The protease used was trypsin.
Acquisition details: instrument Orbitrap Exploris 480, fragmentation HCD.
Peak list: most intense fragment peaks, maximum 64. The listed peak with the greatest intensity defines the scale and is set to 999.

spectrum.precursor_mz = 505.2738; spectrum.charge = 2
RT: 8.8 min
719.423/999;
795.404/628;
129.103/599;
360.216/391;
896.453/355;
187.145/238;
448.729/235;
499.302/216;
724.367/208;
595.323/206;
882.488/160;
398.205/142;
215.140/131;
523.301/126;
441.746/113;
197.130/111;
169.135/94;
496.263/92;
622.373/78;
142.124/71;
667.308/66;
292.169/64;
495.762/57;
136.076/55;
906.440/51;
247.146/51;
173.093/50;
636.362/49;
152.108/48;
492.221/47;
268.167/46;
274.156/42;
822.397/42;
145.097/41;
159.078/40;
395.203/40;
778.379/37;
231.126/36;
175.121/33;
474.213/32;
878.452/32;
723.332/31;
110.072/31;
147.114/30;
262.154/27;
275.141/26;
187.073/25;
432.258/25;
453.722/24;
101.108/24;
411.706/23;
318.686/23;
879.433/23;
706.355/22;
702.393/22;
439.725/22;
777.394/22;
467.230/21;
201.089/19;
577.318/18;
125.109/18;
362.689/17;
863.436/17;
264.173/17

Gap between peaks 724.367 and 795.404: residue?
The residue matching the gap of 71.037 is alanine (A), residue mass 71.037.

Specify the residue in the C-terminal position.
Lysine (K)

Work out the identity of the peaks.
- y1, 147.11
- y3, 432.26
- y4, 595.32
- y5, 724.37
- y5²⁺, 362.69
- y6, 795.40
- y6²⁺, 398.21
- y7, 896.45
- y7²⁺, 448.73
- b2, 215.14
- b7, 863.44
- y1-H2O, 129.10
- y4-H2O, 577.32
- y5-H2O, 706.36
- y6-H2O, 777.39
- y6-NH3, 778.38
- y7-NH3, 879.43
- y7-H2O²⁺, 439.73
- b2-H2O, 197.13
- b3-H2O, 268.17
- a2, 187.15
- parent-H2O²⁺, 496.26
- TA-CO internal, 145.10
- TA internal, 173.09
- AE internal, 201.09
- K immonium, 101.11
- Y immonium, 136.08

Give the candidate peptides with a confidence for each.
LTAEYREK
How sure: 99%
Also possible: none

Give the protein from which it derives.
Propionyl-CoA carboxylase beta chain (SAMN02745219_00417, A0A1M6BJH0, Desulfofundulus thermosubterraneus), residues 454 to 461.